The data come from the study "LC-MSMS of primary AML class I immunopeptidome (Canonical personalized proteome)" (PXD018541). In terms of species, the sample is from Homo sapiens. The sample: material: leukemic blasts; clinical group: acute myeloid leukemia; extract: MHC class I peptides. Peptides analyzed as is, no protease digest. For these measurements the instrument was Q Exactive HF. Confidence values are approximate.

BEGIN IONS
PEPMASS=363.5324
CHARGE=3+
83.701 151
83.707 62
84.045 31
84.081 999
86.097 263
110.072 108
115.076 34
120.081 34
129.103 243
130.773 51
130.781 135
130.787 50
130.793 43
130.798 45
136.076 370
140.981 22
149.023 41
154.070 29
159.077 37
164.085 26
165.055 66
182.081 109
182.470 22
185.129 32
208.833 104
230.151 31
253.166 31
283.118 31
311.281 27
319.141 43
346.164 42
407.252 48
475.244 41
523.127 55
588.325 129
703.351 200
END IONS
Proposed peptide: KTGVDLRHY
Posterior probability: 99%
Modified residues: none; Chemical formula: C48H77N15O14; Theoretical neutral mass: 1087.5774 Da; Precursor error: -1.9 ppm; Share of listed intensity explained: 62%; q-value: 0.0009; Protein: Vacuolar protein sorting-associated protein 52 homolog (VPS52, Q8N1B4); Position in protein: 75-83; Order not shown by the fragments: K1-T2, G3-V4
Peak assignments:
- 182.081: y1
- 319.141: y2
- 475.244: y3
- 588.325: y4
- 703.351: y5
- 230.151: b2
- 407.252: internal LRH
- 84.081: Imm-K-NH3
- 86.097: Imm-L/I
- 110.072: Imm-H
- 136.076: Imm-Y